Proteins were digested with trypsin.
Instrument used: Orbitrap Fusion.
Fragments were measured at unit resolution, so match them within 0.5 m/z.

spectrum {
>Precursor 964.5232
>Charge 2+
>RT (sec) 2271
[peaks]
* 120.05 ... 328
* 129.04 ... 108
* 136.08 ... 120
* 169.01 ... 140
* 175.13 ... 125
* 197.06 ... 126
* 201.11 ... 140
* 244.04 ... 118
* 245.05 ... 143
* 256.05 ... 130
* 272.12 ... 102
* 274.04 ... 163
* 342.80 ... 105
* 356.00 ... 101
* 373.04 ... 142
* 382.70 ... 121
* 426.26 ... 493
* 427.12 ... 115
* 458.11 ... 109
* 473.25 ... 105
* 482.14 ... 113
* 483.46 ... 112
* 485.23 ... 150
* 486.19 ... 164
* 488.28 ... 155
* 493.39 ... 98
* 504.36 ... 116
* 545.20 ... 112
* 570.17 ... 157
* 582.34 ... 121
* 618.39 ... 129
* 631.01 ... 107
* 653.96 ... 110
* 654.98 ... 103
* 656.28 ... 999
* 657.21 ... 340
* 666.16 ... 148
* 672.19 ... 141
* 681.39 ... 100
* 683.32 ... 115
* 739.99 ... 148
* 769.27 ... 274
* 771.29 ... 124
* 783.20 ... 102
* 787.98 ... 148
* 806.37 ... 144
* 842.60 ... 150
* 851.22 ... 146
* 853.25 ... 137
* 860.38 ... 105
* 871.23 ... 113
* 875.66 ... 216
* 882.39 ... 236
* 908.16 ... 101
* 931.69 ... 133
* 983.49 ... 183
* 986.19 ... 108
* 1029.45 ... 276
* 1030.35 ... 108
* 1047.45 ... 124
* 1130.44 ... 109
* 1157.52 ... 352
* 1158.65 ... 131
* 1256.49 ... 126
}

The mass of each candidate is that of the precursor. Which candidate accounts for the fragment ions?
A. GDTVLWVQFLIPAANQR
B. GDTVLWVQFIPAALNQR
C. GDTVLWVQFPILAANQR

Which one? A, GDTVLWVQFLIPAANQR. b and y ions matched: 13 for A, 11 for B and 11 for C.

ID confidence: confident
Assigned peaks:
ion	m/z
y6	656.28
y10	1157.52
y6 isotope	657.21
Imm-F	120.05
y9	1029.45
y7	769.27
y8	882.39
b5	486.19
b3	274.04
y4	488.28
b4	373.04
b6	672.19
y10 isotope	1158.65
b3-H2O	256.05
y11	1256.49
y1	175.13
b7	771.29
a5	458.11
y9 isotope	1030.35